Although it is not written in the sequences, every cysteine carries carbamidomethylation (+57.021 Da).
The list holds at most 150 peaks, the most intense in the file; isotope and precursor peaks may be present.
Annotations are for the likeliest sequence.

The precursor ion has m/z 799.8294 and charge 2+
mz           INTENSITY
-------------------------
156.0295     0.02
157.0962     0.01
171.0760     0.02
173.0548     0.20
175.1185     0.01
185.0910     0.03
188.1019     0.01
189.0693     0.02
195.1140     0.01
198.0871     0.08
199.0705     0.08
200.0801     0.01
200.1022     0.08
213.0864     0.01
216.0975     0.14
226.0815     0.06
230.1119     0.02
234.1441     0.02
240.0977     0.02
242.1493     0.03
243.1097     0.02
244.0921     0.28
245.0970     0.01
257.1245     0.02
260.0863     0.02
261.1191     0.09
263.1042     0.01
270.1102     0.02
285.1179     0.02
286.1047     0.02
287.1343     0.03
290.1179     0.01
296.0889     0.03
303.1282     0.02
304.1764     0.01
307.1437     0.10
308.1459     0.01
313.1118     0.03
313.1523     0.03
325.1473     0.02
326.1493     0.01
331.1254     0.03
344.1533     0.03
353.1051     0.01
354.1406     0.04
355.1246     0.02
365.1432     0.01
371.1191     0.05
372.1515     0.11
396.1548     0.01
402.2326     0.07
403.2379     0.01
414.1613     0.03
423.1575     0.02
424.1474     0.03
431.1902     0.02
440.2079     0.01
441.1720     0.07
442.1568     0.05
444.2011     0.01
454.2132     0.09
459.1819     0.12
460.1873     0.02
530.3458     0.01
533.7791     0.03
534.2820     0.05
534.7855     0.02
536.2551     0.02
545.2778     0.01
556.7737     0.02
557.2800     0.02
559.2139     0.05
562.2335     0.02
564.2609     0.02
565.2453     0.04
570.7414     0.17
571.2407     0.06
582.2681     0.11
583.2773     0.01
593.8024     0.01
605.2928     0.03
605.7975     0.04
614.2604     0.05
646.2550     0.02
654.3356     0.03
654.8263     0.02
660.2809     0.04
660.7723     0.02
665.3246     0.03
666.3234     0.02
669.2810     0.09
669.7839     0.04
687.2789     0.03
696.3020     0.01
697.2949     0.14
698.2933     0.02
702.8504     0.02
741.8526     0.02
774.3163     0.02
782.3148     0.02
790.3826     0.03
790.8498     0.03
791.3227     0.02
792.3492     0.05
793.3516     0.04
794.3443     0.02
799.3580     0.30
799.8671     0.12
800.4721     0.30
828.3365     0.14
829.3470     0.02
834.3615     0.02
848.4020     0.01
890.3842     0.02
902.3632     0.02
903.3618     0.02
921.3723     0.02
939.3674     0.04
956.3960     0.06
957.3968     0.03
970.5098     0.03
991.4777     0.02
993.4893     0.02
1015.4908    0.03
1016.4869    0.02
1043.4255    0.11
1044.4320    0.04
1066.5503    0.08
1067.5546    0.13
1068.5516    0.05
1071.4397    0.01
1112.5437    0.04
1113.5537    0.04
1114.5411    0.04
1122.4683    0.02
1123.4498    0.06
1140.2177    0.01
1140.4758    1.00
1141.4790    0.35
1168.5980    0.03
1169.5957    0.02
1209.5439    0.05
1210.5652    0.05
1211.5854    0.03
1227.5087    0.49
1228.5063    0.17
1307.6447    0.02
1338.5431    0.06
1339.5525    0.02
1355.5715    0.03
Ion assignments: 307.1437 = y2 +CK | 454.2132 = y3 +F | 582.2681 = y4 +Q | 697.2949 = y5 +D | 828.3365 = y6 +M | 956.3960 = y7 +Q | 1043.4255 = y8 +S | 1140.4758 = y9 +P | 570.7414 = y9(2+) | 1227.5087 = y10 +S | 614.2604 = y10(2+) | 1355.5715 = y11 +Q | 173.0548 = b2 +DG | 244.0921 = b3 +A | 372.1515 = b4 +Q | 459.1819 = b5 +S | 902.3632 = b9 | 290.1179 = y2-NH3 | 564.2609 = y4-H2O | 565.2453 = y4-NH3 | 939.3674 = y7-NH3 | 1122.4683 = y9-H2O | 1123.4498 = y9-NH3 | 562.2335 = y9-NH3(2+) | 1338.5431 = y11-NH3 | 669.2810 = y11-H2O(2+) | 226.0815 = b3-H2O | 354.1406 = b4-H2O | 355.1246 = b4-NH3 | 441.1720 = b5-H2O | 442.1568 = b5-NH3 | 216.0975 = a3 | 344.1533 = a4 | 431.1902 = a5 | 791.3227 = p-NH3(2+) | 157.0962 = internal-SP-CO | 185.0910 = internal-SP | 200.1022 = internal-AQ | 257.1245 = internal-GAQ | 287.1343 = internal-AQS | 313.1523 = internal-QSP | 559.2139 = internal-PSQMD | 687.2789 = internal-PSQMDQ | 245.0970 = b3+i | 308.1459 = y2+i | 460.1873 = b5+i | 571.2407 = y9(2+)+i | 669.7839 = y11-H2O(2+)+i | 698.2933 = y5+i | 829.3470 = y6+i | 903.3618 = b9+i | 957.3968 = y7+i | 1044.4320 = y8+i | 1141.4790 = y9+i | 1228.5063 = y10+i | 1339.5525 = y11-NH3+i
Hits:
#1 DGAQSPSQMDQFCK (very high)
Modifications: only the fixed ones
Explained intensity: 62%
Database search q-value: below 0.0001
Protein's organism: Cricetulus griseus
Order not shown by the fragments: D1-G2, C13-K14

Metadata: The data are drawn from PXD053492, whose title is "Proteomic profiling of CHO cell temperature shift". The sample originates from Cricetulus griseus. The digest was prepared with trypsin. Acquired on Orbitrap Eclipse with HCD.